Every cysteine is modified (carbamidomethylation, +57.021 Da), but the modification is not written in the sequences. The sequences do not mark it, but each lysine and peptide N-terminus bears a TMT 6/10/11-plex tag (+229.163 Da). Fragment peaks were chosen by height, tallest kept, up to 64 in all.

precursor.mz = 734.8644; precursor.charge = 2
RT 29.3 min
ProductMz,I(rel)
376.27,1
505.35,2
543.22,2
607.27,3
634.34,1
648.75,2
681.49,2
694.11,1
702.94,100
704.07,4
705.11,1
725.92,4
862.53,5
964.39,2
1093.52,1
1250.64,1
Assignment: DM(ox)DEVEEK - very likely
Formula: C55[13C]8H103N11[15N]2O24S | Share of listed intensity explained: 15% | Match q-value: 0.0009 | Protein: Molybdopterin synthase catalytic subunit (MOCS2, O96007) | Species: Homo sapiens | Residues whose order the peaks leave open: D1-D3, E4-V5
Peak annotations: 376.27 [y1], 505.35 [y2], 607.27 [b3], 634.34 [y3], 725.92 [parent-H2O(2+)], 862.53 [y5], 964.39 [b6], 1093.52 [b7]

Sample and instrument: Organism: Homo sapiens. Sample details: fraction: 2. Peptides were produced with trypsin as the protease. For these measurements the instrument was Orbitrap Fusion Lumos and fragmentation was done by CID. MS2 resolution: low (0.5 m/z tolerance).